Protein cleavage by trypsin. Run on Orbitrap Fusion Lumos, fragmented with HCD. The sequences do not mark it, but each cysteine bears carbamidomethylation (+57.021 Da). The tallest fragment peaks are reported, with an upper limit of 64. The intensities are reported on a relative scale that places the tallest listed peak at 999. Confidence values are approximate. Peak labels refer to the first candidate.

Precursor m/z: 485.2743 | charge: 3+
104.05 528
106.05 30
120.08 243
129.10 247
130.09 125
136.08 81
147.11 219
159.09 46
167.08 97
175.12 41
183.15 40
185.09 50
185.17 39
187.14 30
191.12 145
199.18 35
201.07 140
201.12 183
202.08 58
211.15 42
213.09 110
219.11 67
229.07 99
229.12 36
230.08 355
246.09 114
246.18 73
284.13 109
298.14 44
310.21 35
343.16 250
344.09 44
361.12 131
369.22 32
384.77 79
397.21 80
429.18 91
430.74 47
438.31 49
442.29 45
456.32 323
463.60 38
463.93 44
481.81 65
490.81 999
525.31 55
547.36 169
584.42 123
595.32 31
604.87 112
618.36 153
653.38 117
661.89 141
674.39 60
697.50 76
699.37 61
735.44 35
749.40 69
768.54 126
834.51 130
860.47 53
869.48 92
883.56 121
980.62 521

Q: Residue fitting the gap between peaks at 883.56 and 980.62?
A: Observed difference: 97.06. Matching residue: proline (P). Residue mass: 97.05.

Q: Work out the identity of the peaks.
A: 104.05 is Imm-M, 129.10 is y1-H2O, 130.09 is y1-NH3, 147.11 is y1, 183.15 is int. LP-CO, 185.09 is int. PD-CO, 201.12 is int. DL-CO, 202.08 is int. ND-CO, 211.15 is int. LP, 213.09 is int. PD, 229.07 is b2-NH3, 229.12 is int. DL, 230.08 is int. ND, 246.09 is b2, 246.18 is y2, 284.13 is int. PDA, 310.21 is int. PLV, 343.16 is int. NDL, 344.09 is b3-NH3, 361.12 is b3, 384.77 is y7 2+, 397.21 is int. LPDA, 438.31 is y4-H2O, 442.29 is y8 2+, 456.32 is y4, 481.81 is y9-H2O 2+, 490.81 is y9 2+, 525.31 is int. PDALK, 547.36 is y10 2+, 584.42 is y5, 604.87 is y11 2+, 653.38 is y12-NH3 2+, 661.89 is y12 2+, 697.50 is y6, 768.54 is y7, 883.56 is y8, 980.62 is y9

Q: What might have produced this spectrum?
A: MNDLPDALKPLVK (near certain, 99%)

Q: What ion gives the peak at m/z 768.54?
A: The signal at m/z 768.54 corresponds to y7, namely the last 7 residues (ALKPLVK), charge 1+.

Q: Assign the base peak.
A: m/z 490.81 represents y9 2+, namely the last 9 residues (PDALKPLVK), charge 2+.

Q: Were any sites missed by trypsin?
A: Missed sites: 0.

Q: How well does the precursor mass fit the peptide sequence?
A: Theoretical m/z = 485.2743, thus error = 0.0 ppm.